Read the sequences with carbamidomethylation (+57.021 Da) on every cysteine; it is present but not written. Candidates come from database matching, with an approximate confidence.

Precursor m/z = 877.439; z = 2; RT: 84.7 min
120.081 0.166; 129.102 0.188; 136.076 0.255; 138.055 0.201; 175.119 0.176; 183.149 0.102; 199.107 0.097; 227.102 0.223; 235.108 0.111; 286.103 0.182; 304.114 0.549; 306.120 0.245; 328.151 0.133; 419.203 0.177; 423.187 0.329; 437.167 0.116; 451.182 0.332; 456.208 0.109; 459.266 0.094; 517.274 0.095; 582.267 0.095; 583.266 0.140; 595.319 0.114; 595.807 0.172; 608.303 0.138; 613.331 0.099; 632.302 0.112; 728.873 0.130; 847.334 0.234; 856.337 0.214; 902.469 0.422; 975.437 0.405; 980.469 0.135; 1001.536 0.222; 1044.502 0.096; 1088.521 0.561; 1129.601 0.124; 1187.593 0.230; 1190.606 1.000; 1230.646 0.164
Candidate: STDFIPIKEDFGQEK - high, 90%
Chemical formula: C79H120N18O27; Explained intensity: 37%; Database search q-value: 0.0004; Stretches of unproven order: S1-D3, P6-I7, K8-D10, F11-K15
Identified fragments:
120.081 0.166 <Imm-F>; 129.102 0.188 <y1-H2O>; 136.076 0.255 <?>; 138.055 0.201 <?>; 175.119 0.176 <?>; 183.149 0.102 <?>; 199.107 0.097 <?>; 227.102 0.223 <?>; 235.108 0.111 <?>; 286.103 0.182 <b3-H2O>; 304.114 0.549 <b3>; 306.120 0.245 <?>; 328.151 0.133 <?>; 419.203 0.177 <?>; 423.187 0.329 <a4>; 437.167 0.116 <?>; 451.182 0.332 <b4>; 456.208 0.109 <?>; 459.266 0.094 <?>; 517.274 0.095 <?>; 582.267 0.095 <?>; 583.266 0.140 <?>; 595.319 0.114 <?>; 595.807 0.172 <y10++>; 608.303 0.138 <y5>; 613.331 0.099 <?>; 632.302 0.112 <?>; 728.873 0.130 <?>; 847.334 0.234 <?>; 856.337 0.214 <?>; 902.469 0.422 <?>; 975.437 0.405 <?>; 980.469 0.135 <y8>; 1001.536 0.222 <?>; 1044.502 0.096 <?>; 1088.521 0.561 <?>; 1129.601 0.124 <?>; 1187.593 0.230 <?>; 1190.606 1.000 <y10>; 1230.646 0.164 <?>

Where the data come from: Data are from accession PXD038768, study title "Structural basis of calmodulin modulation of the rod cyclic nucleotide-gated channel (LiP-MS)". Sample organism: Bos taurus. Digestion enzyme: trypsin. Spectra from Orbitrap Exploris 480, fragmentation method HCD.